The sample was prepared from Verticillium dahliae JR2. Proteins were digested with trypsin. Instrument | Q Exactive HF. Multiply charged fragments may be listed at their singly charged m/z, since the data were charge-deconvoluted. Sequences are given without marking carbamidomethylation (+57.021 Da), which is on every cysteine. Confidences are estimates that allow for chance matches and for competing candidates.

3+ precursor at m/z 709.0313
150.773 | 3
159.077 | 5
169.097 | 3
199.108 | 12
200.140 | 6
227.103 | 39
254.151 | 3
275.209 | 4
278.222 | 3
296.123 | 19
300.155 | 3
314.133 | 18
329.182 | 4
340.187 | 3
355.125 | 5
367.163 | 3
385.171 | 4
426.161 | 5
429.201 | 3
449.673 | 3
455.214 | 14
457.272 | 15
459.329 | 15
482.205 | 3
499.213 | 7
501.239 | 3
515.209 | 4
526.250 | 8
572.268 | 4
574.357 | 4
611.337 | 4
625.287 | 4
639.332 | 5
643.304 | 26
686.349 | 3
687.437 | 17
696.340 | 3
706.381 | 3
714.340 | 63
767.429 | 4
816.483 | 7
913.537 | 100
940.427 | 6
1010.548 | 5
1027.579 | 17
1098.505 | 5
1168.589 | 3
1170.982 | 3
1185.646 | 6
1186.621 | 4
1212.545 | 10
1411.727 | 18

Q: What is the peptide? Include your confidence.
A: AKEGDAAAPESANPELDALKK - 99%

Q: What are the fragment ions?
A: {"internal SA": 159.077, "internal AP": 169.097, "internal PE-CO": 199.108, "b2": 200.140, "internal PE": 227.103, "y2": 275.209, "internal PES-H2O": 296.123, "internal LDA": 300.155, "internal PES": 314.133, "b3": 329.182, "internal PEL": 340.187, "internal APES": 385.171, "internal ELDA": 429.201, "internal PELD": 455.214, "y8^2": 457.272, "y4": 459.329, "internal PESAN": 499.213, "internal PELDA": 526.250, "b6": 572.268, "y5": 574.357, "b7-H2O": 625.287, "internal PELDAL": 639.332, "b7": 643.304, "a8": 686.349, "y6": 687.437, "b8-H2O": 696.340, "y13^2": 706.381, "b8": 714.340, "y7": 816.483, "y8": 913.537, "b10": 940.427, "y9-NH3": 1010.548, "y9": 1027.579, "b12": 1098.505, "y11": 1185.646, "b13": 1212.545, "y13": 1411.727}